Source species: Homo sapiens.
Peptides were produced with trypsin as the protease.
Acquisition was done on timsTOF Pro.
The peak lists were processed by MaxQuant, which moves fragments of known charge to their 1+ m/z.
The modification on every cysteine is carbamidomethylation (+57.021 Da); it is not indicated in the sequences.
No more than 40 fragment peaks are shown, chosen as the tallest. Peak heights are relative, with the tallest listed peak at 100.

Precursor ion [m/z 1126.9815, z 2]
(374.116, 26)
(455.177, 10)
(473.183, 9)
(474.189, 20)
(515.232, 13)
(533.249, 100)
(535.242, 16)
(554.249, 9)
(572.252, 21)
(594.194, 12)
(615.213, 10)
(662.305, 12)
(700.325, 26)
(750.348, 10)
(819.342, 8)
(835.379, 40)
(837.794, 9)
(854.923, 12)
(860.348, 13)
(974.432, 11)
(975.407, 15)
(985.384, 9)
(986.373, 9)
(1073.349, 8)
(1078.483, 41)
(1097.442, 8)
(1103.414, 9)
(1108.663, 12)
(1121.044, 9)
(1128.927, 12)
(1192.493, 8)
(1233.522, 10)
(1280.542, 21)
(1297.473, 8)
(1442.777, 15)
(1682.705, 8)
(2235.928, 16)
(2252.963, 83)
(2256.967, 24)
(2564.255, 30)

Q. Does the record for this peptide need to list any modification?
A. Modifications to report: none.

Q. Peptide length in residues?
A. 19 amino acid residues.

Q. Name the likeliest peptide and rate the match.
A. DEEVVQCLSDGWSSQPTCR
How sure: very strong, 99%

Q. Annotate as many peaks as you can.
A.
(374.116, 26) b3
(455.177, 10) b4-H2O
(473.183, 9) b4
(474.189, 20) ?
(515.232, 13) y4-H2O
(533.249, 100) y4
(535.242, 16) ?
(554.249, 9) b5-H2O
(572.252, 21) b5
(594.194, 12) ?
(615.213, 10) ?
(662.305, 12) ?
(700.325, 26) b6
(750.348, 10) ?
(819.342, 8) ?
(835.379, 40) y7
(837.794, 9) ?
(854.923, 12) ?
(860.348, 13) b7
(974.432, 11) ?
(975.407, 15) ?
(985.384, 9) ?
(986.373, 9) ?
(1073.349, 8) ?
(1078.483, 41) y9
(1097.442, 8) ?
(1103.414, 9) ?
(1108.663, 12) ?
(1121.044, 9) ?
(1128.927, 12) ?
(1192.493, 8) ?
(1233.522, 10) ?
(1280.542, 21) y11
(1297.473, 8) ?
(1442.777, 15) ?
(1682.705, 8) ?
(2235.928, 16) ?
(2252.963, 83) parent
(2256.967, 24) ?
(2564.255, 30) ?

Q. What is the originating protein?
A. Coagulation factor XIII B chain (F13B, P05160), residues 129 to 147.

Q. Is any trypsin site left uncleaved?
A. Count: 0.